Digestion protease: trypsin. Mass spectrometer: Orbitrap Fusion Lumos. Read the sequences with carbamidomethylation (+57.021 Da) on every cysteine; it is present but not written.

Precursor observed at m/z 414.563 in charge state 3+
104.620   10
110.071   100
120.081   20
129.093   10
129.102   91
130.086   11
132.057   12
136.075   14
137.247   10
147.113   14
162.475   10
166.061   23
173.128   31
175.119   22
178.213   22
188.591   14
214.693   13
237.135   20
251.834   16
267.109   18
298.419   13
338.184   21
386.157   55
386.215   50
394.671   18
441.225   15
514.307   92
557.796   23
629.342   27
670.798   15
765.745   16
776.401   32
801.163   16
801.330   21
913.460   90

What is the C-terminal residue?
R, arginine.

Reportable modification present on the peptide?
The answer is no.

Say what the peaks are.
175.119: y1 +R | 386.215: y3 +PN | 514.307: y4 +K | 629.342: y5 +D | 776.401: y6 +F | 913.460: y7 +H | 338.184: y8(3+) +V | 237.135: VH internal | 110.071: imm. H | 120.081: imm. F

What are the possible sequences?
{"KTVHFDKPNR": "99%"}